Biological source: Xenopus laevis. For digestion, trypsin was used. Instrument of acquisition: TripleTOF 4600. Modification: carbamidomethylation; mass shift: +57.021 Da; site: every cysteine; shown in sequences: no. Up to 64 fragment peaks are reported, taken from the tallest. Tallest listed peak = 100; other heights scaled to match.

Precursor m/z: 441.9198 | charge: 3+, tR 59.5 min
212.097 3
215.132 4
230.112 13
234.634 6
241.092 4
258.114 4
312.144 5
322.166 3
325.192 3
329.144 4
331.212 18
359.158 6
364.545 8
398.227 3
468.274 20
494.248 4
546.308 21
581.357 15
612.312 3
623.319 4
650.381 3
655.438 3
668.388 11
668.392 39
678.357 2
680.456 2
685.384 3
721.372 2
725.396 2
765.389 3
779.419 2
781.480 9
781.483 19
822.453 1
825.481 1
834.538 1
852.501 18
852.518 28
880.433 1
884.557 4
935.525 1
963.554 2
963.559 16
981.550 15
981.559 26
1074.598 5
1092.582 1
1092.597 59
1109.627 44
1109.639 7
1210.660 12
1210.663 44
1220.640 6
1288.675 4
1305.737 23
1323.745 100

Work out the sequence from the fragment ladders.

From precursor m/z 441.9198 and charge 3+, the neutral mass comes to 1322.738 Da.

y-ion ladder, read starting at the C-terminus, from H2O plus a proton (19.018):
y 331.212: +312.194 = a gap consistent with R + R
y 468.274: +137.062 = H
y 581.357: +113.083 = L/I
y 668.388: +87.031 = S
y 781.480: +113.092 = L/I
y 852.501: +71.021 = A
y 981.550: +129.049 = E
y 1109.627: +128.077 = Q
y 1210.660: +101.033 = T
Remaining mass between the last y ion and MH+: 113.08 = L/I

From these steps alone: LTQEALSLH(312.194 Da). L = Leu or Ile.

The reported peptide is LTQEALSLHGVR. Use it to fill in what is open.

GVR accounts for the 312.194 gap (calc. 312.191).
Calculated mass 1322.731 Da; observed 1322.738 Da.

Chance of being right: 0.99
Fragment assignments: 234.634 is y4^2; 325.192 is b3-18; 331.212 is y3; 359.158 is internal TQE; 468.274 is y4; 546.308 is y10-18^2; 581.357 is y5; 650.381 is y6-18; 668.388 is y6; 725.396 is b7-18; 781.480 is y7; 852.501 is y8; 963.554 is y9-18; 981.550 is y9; 1092.582 is y10-17; 1109.627 is y10; 1210.660 is y11; 1323.745 is precursor